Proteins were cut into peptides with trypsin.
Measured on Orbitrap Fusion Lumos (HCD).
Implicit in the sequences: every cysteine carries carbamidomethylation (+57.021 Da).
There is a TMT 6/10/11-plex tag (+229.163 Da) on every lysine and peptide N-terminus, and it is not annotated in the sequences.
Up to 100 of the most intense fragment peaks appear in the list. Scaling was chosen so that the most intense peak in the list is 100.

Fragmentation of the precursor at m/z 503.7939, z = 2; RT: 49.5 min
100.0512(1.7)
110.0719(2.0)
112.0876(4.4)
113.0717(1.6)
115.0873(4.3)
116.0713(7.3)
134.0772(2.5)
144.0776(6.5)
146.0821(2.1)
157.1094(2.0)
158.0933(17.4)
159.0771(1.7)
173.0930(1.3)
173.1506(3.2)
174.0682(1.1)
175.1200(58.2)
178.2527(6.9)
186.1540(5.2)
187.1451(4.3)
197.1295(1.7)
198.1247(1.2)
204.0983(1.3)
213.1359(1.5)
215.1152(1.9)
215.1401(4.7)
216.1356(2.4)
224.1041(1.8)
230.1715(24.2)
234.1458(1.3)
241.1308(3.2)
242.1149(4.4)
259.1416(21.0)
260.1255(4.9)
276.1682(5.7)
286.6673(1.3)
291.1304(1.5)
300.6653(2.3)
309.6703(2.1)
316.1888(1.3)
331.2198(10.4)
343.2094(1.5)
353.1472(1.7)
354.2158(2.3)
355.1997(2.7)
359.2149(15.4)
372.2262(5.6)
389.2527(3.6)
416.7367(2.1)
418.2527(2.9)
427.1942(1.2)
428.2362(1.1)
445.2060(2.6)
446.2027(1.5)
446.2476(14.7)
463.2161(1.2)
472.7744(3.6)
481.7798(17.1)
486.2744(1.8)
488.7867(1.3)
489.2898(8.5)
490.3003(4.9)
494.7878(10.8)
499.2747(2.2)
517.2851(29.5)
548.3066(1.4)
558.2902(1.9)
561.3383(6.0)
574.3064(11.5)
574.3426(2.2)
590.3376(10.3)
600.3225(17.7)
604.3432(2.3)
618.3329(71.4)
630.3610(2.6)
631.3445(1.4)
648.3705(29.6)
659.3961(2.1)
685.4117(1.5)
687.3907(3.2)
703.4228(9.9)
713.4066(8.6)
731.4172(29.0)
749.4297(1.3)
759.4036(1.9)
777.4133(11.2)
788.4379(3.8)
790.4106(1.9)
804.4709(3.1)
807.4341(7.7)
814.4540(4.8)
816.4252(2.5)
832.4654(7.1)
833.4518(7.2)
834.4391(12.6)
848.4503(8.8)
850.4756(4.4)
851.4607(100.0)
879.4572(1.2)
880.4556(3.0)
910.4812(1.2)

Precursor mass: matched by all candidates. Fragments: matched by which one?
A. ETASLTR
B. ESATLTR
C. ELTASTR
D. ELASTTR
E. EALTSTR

B
Tally of matched b and y ions: 8 for A, 12 for B, 6 for C, 7 for D and 6 for E.

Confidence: firm
Fragment ions: {"imm R-NH3": 112.0876, "y1-H2O": 157.1094, "y1-NH3": 158.0933, "SA internal": 159.0771, "AT internal": 173.0930, "y1": 175.1200, "TL-CO internal": 187.1451, "TL-H2O internal": 197.1295, "TL internal": 215.1401, "tag ion": 230.1715, "SAT-H2O internal": 242.1149, "y2-NH3": 259.1416, "SAT internal": 260.1255, "y2": 276.1682, "TLT internal": 316.1888, "a1": 331.2198, "b1": 359.2149, "y3-NH3": 372.2262, "y3": 389.2527, "a2": 418.2527, "b2-H2O": 428.2362, "b2": 446.2476, "a3": 489.2898, "y4": 490.3003, "parent-H2O++": 494.7878, "b3-H2O": 499.2747, "b3": 517.2851, "y5": 561.3383, "a4": 590.3376, "b4-H2O": 600.3225, "b4": 618.3329, "y6-H2O": 630.3610, "y6-NH3": 631.3445, "y6": 648.3705, "a5": 703.4228, "b5-H2O": 713.4066, "b5": 731.4172, "a6": 804.4709, "b6-H2O": 814.4540, "b6": 832.4654}